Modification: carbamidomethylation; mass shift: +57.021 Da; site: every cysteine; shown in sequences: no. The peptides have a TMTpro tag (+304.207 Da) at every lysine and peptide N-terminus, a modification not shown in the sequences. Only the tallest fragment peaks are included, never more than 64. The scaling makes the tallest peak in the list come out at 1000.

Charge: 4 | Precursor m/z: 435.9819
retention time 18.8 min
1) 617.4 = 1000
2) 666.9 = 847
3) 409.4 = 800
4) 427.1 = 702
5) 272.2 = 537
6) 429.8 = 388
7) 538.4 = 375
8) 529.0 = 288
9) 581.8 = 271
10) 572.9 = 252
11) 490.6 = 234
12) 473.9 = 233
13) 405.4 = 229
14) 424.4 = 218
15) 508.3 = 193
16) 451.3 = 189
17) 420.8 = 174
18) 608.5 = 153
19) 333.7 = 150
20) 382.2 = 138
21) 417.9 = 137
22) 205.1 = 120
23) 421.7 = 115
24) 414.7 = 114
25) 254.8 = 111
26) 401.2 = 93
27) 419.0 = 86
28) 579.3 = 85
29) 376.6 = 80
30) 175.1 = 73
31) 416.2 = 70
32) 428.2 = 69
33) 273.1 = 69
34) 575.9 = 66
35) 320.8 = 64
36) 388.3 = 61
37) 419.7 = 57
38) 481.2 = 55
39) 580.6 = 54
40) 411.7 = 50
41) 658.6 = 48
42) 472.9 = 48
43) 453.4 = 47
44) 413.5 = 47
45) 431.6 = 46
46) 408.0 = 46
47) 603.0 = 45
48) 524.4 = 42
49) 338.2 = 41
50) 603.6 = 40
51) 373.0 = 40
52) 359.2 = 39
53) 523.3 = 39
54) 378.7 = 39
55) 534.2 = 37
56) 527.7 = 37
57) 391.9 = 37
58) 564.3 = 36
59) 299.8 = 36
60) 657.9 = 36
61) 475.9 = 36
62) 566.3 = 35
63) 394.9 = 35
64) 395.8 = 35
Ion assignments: y1 at 175.1, y2 at 272.2, y3 at 409.4, y3 2+ at 205.1, y4 at 508.3, y4 2+ at 254.8, y5 at 579.3, y6 2+ at 333.7, b5 2+ at 473.9, b6 2+ at 538.4, b7 2+ at 581.8, b8 2+ at 617.4, b9 2+ at 666.9, b7-H2O 2+ at 572.9, b8-H2O 2+ at 608.5
Top hit: NRNEQESAVHPR
How sure: 0.99
Not ruled out: none in contention
Modified residues: only the fixed ones
Calculated monoisotopic mass: 1739.8988 Da
Precursor error: -0.2 ppm
Matched intensity: 52%
Protein: Drebrin-like protein (DBNL, Q9UJU6)
Position in protein: 247-258
Neutral mass: 1739.898 Da
Residues the ladder does not order: N1-Q5

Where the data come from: The sample analysed here came from Homo sapiens. Peptides were produced with trypsin as the protease. Instrument: Orbitrap Fusion Lumos (fragmentation by CID). Fragment tolerance: 0.5 m/z.